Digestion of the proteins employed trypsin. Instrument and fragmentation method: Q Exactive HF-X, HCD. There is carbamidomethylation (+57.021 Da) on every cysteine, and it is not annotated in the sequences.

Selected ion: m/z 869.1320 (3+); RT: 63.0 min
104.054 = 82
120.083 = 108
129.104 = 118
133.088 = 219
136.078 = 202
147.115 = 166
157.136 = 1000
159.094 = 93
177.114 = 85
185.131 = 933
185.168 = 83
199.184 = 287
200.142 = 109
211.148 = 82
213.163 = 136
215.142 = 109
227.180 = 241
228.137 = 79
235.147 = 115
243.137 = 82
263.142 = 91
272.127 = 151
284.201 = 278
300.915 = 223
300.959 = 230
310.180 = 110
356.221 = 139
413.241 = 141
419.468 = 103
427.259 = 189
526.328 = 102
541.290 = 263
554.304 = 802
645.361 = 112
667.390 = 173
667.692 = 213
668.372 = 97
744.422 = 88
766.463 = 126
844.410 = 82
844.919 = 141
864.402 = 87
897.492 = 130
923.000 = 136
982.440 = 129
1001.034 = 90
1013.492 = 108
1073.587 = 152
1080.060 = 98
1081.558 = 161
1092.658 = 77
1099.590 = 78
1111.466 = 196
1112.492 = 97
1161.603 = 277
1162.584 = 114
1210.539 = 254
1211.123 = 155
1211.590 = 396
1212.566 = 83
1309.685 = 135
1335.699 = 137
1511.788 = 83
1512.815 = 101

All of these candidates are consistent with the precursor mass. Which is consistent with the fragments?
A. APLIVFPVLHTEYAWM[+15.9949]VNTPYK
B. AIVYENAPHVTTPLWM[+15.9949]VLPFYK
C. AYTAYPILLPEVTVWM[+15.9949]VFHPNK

Answer: B

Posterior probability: 0.95
Peaks accounted for: a2 157.136, b2 185.131, y4 554.304, b3 284.201, y19^2+ 1161.603, imm. Y 136.078, y5 667.390, y1 147.115, y20^2+ 1211.123, int(TTPL) 413.241, y15^2+ 923.000, int(IV) 213.163, y6 766.463, y1-18 129.104, int(VY-28) 235.147, y2 310.180, imm. F 120.083, y18^2+ 1080.060, imm. W 159.094, int(VY) 263.142, y12 1511.788, int(IV-28) 185.168, imm. M 104.054, int(PL) 211.148, y8 1099.590